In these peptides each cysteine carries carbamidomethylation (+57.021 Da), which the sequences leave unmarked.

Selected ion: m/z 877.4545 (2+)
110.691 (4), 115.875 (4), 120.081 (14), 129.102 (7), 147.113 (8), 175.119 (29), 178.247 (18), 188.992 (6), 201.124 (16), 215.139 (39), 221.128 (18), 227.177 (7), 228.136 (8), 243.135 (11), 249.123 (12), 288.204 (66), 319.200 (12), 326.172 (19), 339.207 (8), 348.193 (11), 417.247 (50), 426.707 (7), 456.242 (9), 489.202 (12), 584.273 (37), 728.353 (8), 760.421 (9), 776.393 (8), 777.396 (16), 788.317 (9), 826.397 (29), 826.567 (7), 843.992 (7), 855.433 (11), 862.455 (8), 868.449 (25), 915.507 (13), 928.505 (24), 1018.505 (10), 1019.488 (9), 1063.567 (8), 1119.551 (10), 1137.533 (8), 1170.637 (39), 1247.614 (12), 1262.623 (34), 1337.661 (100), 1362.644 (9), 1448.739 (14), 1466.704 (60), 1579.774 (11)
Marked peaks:
y1 +R	175.119
y2 +I	288.204
y3 +E	417.247
y8	928.505
y10 +LE	1170.637
y13²⁺ +FVD[Cation:Na]	777.396
b2 +SI	201.124
b3 +F	348.193
b5 +VD[Cation:Na]	584.273
b7 +LE	826.397
b12	1337.661
b13 +E	1466.704
b14 +I	1579.774
y8-NH3²⁺	456.242
precursor-H2O²⁺	868.449
int LE-CO	215.139
int LE	243.135
immonium F	120.081
Best candidate: SIFVDLEPTVVDEIR with a sodium ion in place of a proton (+21.982 Da); the site is not settled - fairly high

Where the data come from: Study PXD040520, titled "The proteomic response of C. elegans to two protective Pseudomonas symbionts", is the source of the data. Organism(s): Caenorhabditis elegans. Recorded for this sample: material: whole body; genotype: wild type; treatment: Escherichia coli OP50 (control); time: 12 h post L4 (young adult); medium: peptone-free medium plates. enzyme=trypsin. The fragmentation method was HCD, and the measurements were made on Orbitrap Fusion Lumos.